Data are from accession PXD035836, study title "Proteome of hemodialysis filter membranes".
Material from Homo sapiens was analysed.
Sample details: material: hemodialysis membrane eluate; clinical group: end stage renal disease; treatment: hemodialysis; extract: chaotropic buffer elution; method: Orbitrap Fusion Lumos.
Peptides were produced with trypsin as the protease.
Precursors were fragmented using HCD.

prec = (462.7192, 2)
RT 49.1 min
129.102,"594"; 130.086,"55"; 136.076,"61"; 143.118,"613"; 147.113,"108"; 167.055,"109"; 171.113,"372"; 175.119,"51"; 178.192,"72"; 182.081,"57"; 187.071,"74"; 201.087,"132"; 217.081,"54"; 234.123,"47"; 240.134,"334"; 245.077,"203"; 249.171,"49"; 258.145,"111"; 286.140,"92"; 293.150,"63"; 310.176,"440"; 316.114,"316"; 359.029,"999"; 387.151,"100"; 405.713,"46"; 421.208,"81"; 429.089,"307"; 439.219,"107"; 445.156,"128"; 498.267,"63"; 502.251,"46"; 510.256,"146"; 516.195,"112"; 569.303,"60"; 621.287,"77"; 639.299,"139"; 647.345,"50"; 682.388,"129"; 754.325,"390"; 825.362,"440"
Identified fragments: 182.081 -> y(1)+; 310.176 -> y(2)+; 439.219 -> y(3)+; 510.256 -> y(4)+; 639.299 -> y(5)+; 754.325 -> y(6)+; 825.362 -> y(7)+; 171.113 -> b(2)+; 286.140 -> b(3)+; 293.150 -> y(2)-NH3+; 421.208 -> y(3)-H2O+; 621.287 -> y(5)-H2O+; 143.118 -> a(2)+; 258.145 -> a(3)+; 187.071 -> internal AD; 201.087 -> internal EA; 217.081 -> internal DE-CO; 245.077 -> internal DE; 316.114 -> internal ADE; 387.151 -> internal ADEA; 445.156 -> internal DEAE; 136.076 -> immonium Y
Matches: {"VADEAEKY": 0.99}
Mods: none
Precursor mass error: +0.2 ppm
Backbone bonds with an ion: 7 of 7
Measured neutral mass: 923.424 Da
Termini: one end was not made by the enzyme
Order not shown by the fragments: none